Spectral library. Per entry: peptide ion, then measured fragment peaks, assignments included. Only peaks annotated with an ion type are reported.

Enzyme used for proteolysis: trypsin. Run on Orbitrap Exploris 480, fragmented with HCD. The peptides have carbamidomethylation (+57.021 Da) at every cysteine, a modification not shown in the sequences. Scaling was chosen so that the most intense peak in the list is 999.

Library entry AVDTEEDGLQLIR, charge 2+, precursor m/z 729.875
    MZ 143.117 INT 999 a2
    MZ 171.112 INT 544 b2
    MZ 175.118 INT 381 y1
    MZ 258.144 INT 65 a3
    MZ 268.128 INT 183 b3-H2O
    MZ 286.138 INT 854 b3
    MZ 288.201 INT 225 y2
    MZ 369.175 INT 69 b4-H2O
    MZ 387.186 INT 82 b4
    MZ 399.230 INT 116 y7-NH3 2+
    MZ 401.284 INT 132 y3
    MZ 529.342 INT 160 y4
    MZ 699.449 INT 395 y6
    MZ 814.473 INT 369 y7
    MZ 943.515 INT 571 y8
    MZ 1072.559 INT 376 y9
    MZ 1173.600 INT 273 y10
    MZ 1270.609 INT 86 y11-H2O
    MZ 1271.623 INT 86 y11-H2O isotope
    MZ 1288.629 INT 614 y11
ID confidence: near certain

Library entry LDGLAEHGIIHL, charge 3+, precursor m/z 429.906
    MZ 110.070 INT 999 H immonium
    MZ 132.101 INT 162 y1
    MZ 201.122 INT 343 a2
    MZ 229.117 INT 140 b2
    MZ 242.149 INT 66 int(GLA)
    MZ 251.147 INT 152 y2-H2O
    MZ 269.159 INT 343 y2
    MZ 286.139 INT 162 b3
    MZ 308.170 INT 54 int(HGI)
    MZ 324.130 INT 44 int(EHG)
    MZ 345.206 INT 171 y6 2+
    MZ 382.242 INT 59 y3
    MZ 421.253 INT 97 int(HGII)
    MZ 445.246 INT 104 y8 2+
    MZ 530.300 INT 105 y10 2+
    MZ 552.349 INT 135 y5
    MZ 689.412 INT 128 y6
    MZ 793.373 INT 128 b8
    MZ 818.442 INT 62 y7
    MZ 889.475 INT 119 y8
    MZ 906.453 INT 182 b9
ID confidence: near certain

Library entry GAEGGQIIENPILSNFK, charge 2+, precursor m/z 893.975
    MZ 120.080 INT 683 F immonium
    MZ 129.065 INT 222 b2
    MZ 129.101 INT 999 y1-H2O
    MZ 130.085 INT 154 y1-NH3
    MZ 147.111 INT 380 y1
    MZ 258.105 INT 167 b3
    MZ 354.136 INT 128 b5-H2O
    MZ 372.148 INT 127 b5
    MZ 495.251 INT 319 y4
    MZ 500.205 INT 182 b6
    MZ 613.286 INT 117 b7
    MZ 818.469 INT 360 y7
    MZ 932.510 INT 188 y8
    MZ 1061.551 INT 435 y9
    MZ 1174.637 INT 507 y10
    MZ 1287.713 INT 283 y11
ID confidence: near certain

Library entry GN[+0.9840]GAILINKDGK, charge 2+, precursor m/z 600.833
    MZ 129.102 INT 999 y1-H2O
    MZ 130.086 INT 164 y1-NH3
    MZ 145.061 INT 67 a2
    MZ 147.112 INT 420 y1
    MZ 173.057 INT 163 b2
    MZ 186.125 INT 113 y2-H2O
    MZ 187.109 INT 117 y2-NH3
    MZ 204.133 INT 195 y2
    MZ 230.079 INT 125 b3
    MZ 242.151 INT 182 int(GAI)
    MZ 244.095 INT 130 int(N[+0.9840]GA)
    MZ 273.118 INT 203 a4
    MZ 283.105 INT 125 b4-H2O
    MZ 301.112 INT 309 b4
    MZ 319.166 INT 78 y3
    MZ 355.237 INT 77 int(GAIL)
    MZ 386.200 INT 259 a5
    MZ 394.240 INT 60 y7 2+
    MZ 414.199 INT 101 b5
    MZ 447.257 INT 102 y4
    MZ 561.299 INT 244 y5
    MZ 572.327 INT 68 y11 2+
    MZ 591.817 INT 84 parent-H2O 2+
    MZ 674.382 INT 349 y6
    MZ 787.466 INT 514 y7
    MZ 900.547 INT 186 y8
ID confidence: near certain